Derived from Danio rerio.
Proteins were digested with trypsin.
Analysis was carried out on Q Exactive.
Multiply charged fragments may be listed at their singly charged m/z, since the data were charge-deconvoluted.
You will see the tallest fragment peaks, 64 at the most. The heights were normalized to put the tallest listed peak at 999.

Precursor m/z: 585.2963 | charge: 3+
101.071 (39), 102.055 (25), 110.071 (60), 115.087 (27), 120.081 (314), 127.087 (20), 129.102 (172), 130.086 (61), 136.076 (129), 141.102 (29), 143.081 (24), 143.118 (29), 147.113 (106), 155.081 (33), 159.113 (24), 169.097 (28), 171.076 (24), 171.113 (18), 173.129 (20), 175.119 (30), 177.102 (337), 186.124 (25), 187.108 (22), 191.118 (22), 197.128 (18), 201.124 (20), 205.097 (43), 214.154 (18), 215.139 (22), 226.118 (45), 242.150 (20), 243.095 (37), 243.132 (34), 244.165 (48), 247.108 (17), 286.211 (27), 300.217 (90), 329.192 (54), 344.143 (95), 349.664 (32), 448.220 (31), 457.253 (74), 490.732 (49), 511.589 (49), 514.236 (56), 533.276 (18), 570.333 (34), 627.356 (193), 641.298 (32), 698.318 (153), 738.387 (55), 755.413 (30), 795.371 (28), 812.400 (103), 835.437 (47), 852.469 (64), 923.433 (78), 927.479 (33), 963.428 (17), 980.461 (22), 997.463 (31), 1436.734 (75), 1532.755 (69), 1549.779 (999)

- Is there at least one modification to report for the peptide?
  Yes, namely oxidation on P3.

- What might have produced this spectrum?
  GFP[Oxidation]GERGGAGPQGLQGPR (prob. 85%)

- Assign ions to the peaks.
  - 101.07: imm(Q)
- 102.06: imm(E)
- 120.08: imm(F)
- 127.09: internal GP-CO
- 143.08: internal P[Oxidation]G-CO
- 143.12: internal GL-CO
- 155.08: internal GP
- 171.08: internal P[Oxidation]G
- 171.11: internal GL
- 175.12: y1
- 177.10: a2
- 205.10: b2
- 214.15: internal LQ-CO
- 226.12: internal PQ
- 242.15: internal LQ
- 329.19: y3
- 457.25: y4
- 570.33: y5
- 627.36: y6
- 738.39: y7-NH3
- 755.41: y7
- 835.44: y8-NH3
- 852.47: y8
- 1436.73: y15
- 1532.76: y16-NH3
- 1549.78: y16